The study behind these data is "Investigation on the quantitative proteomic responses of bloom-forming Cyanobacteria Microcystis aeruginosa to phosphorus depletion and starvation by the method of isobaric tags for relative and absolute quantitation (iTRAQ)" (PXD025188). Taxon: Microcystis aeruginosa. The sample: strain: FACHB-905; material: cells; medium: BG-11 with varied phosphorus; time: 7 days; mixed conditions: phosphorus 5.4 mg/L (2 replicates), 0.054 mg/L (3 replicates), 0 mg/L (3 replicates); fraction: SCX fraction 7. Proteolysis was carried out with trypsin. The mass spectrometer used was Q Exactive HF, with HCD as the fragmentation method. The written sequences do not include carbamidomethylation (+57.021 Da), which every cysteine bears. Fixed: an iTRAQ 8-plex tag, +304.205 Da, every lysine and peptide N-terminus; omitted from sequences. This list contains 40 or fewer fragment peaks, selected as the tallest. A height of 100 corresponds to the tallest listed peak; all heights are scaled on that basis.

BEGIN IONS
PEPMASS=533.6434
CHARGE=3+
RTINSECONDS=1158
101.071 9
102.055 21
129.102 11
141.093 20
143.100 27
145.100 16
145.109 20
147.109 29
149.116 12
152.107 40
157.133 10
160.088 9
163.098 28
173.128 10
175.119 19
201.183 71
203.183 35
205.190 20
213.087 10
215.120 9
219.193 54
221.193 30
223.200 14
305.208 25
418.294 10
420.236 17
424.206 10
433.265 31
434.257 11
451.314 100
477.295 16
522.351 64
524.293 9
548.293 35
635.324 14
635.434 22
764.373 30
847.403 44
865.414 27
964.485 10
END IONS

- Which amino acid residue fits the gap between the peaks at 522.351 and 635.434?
  The peaks are 113.083 apart, matching leucine or isoleucine (L/I) with residue mass 113.084.

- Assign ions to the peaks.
  imm. Q	101.071
imm. E	102.055
intact tag	305.208
b1	433.265
y1	451.314
y2	522.351
b2	548.293
b3	635.324
y3	635.434
b4	764.373
b5-H2O	847.403
b5	865.414
b6	964.485

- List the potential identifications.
  QDSETVLAK [99%]